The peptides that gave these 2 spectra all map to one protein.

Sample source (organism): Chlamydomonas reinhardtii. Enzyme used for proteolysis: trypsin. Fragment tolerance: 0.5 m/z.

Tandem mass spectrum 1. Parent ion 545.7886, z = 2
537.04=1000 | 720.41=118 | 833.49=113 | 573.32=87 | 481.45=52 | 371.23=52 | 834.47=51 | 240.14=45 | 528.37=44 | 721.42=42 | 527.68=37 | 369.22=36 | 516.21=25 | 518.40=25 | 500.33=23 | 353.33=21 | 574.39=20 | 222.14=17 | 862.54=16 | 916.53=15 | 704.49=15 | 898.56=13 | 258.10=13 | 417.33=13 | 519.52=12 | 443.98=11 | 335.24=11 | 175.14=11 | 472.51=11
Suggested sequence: EKLFGFGHR, 99%
Explained peaks:
y(1) +R	175.14
y(3) +GH	369.22
y(4) +F	516.21
y(5) +G	573.32
y(6) +F	720.41
y(7) +L	833.49
y(8)++ +K	481.45
b(3) +EKL	371.23
b(4) +F	518.40
b(8)	916.53
b(2)-H2O	240.14
b(3)-H2O	353.33
b(4)-H2O	500.33
parent-H2O++	537.04
y(5) 13C	574.39
y(6) 13C	721.42
y(7) 13C	834.47

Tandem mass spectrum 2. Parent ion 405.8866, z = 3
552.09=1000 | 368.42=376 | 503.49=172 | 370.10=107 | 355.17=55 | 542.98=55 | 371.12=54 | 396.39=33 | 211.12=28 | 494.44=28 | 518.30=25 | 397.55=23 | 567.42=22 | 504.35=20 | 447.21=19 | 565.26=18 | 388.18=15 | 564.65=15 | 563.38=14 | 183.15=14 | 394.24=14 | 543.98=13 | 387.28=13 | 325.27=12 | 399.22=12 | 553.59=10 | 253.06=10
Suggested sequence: IPTIAAMAYHK, 99%
Explained peaks:
y(4)	518.30
y(7)++ +AAM	396.39
y(9)++ +TI	503.49
y(10)++ +P	552.09
y(10)+++	368.42
b(2) +IP	211.12
b(6)	567.42
y(9)-H2O++	494.44
y(10)-H2O++	542.98

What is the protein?
Citrate synthase (CHLRE_03g149100v5, A0A2K3DVJ7).

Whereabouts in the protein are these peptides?
IPTIAAMAYHK (211-221), EKLFGFGHR (339-347).

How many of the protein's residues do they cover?
20 of 495 residues (4%).